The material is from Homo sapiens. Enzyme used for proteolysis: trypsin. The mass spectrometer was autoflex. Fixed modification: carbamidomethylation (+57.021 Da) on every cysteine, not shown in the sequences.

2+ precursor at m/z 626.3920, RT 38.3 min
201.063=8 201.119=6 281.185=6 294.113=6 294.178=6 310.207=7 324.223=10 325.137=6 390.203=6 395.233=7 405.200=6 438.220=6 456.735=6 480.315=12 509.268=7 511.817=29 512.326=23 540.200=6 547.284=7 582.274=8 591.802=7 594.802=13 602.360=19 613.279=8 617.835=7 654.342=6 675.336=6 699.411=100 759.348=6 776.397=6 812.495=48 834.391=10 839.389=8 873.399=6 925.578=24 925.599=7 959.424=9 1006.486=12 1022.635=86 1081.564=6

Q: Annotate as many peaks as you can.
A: {"511.817": "y_9++", "602.360": "y_5", "699.411": "y_6", "812.495": "y_7", "925.578": "y_8", "1022.635": "y_9"}

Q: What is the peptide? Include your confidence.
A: TKPLLPSQLVR (0.99)

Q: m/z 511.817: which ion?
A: m/z 511.817, ion y_9++, the last 9 residues (PLLPSQLVR), charge 2+.

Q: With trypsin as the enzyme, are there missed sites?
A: There are none.

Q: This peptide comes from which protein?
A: Insulin-degrading enzyme (IDE, P14735), residues 755 to 765.

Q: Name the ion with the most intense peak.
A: The ion y_6 gives the peak at m/z 699.411; it corresponds to the last 6 residues (PSQLVR), charge 1+.